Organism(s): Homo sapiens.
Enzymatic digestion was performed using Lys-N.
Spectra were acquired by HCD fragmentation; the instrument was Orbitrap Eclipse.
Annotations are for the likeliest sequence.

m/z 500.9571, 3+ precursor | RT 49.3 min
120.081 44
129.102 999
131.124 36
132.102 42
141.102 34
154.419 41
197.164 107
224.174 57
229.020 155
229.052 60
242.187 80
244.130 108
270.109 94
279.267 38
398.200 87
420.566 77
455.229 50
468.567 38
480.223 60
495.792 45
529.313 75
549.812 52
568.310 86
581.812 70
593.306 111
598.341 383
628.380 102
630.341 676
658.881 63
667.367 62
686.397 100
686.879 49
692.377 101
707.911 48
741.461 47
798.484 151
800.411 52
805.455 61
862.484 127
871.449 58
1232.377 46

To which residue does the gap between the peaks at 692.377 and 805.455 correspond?
For a gap of 113.078, the match is leucine or isoleucine (L/I), with residue mass 113.084.

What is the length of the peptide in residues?
14 residues long.

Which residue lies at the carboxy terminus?
A, alanine.

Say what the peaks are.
[(480.223, "y4"), (593.306, "y5 +L"), (692.377, "y6 +V"), (805.455, "y7 +L"), (862.484, "y8 +G"), (495.792, "y9^2 +K"), (581.812, "y11^2 +GD"), (630.341, "y12^2 +P"), (420.566, "y12^3"), (686.879, "y13^2 +L"), (242.187, "b2 +KL"), (628.380, "y6-64"), (741.461, "y7-64"), (798.484, "y8-64"), (549.812, "y11-64^2"), (598.341, "y12-64^2"), (224.174, "b2-18"), (270.109, "int(PGD)"), (398.200, "int(PGDK)"), (568.310, "int(PGDKGL)")]

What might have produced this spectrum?
KLPGDKGLVLM[Oxidation]SRA
Estimated confidence: almost certain, 99%